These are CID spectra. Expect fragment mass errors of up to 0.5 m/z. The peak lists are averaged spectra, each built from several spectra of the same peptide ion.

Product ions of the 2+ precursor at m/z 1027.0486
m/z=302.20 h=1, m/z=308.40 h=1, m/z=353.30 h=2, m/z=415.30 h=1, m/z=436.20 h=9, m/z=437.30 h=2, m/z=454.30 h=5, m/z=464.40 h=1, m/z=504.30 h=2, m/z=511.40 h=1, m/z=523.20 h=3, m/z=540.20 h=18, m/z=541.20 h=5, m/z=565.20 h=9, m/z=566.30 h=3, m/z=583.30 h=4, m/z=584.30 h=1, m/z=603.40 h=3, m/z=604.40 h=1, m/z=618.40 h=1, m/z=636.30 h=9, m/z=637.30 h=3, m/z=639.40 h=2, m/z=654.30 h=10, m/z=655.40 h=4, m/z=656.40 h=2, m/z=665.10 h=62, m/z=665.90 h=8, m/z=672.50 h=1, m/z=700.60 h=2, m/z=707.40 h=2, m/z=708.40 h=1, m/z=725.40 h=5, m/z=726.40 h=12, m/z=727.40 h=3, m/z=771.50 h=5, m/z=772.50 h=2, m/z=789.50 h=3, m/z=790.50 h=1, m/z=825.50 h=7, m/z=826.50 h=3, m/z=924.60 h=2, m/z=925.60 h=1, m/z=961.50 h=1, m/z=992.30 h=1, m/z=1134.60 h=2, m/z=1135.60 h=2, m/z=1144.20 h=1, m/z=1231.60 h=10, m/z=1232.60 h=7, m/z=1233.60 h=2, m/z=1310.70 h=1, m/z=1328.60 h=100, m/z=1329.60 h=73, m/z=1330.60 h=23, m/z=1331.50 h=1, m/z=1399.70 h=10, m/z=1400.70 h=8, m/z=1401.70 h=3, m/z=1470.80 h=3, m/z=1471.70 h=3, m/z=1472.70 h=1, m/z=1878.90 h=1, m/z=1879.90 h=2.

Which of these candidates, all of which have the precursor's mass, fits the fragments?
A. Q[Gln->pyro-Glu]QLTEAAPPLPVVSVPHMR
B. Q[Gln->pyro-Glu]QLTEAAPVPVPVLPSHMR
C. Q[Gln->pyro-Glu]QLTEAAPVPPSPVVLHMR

Option A: Q[Gln->pyro-Glu]QLTEAAPPLPVVSVPHMR. Tally of matched b and y ions: 19 for A, 12 for B and 13 for C.

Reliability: almost certain
Explained peaks: b4-H2O (436.20), b4 (454.30), y4-NH3 (523.20), y4 (540.20), y4 M+1 (541.20), b5-H2O (565.20), b5 (583.30), b5 M+1 (584.30), b6-H2O (636.30), y5 (639.40), b6 (654.30), b6 M+1 (655.40), y12^2+ (665.10), y13^2+ (700.60), b7-H2O (707.40), b7 (725.40), y6 (726.40), y6 M+1 (727.40), y7 (825.50), y7 M+1 (826.50), y11 (1231.60), y11 M+1 (1232.60), y12 (1328.60), y12 M+1 (1329.60), y13 (1399.70), y13 M+1 (1400.70), y14 (1470.80), y14 M+1 (1471.70)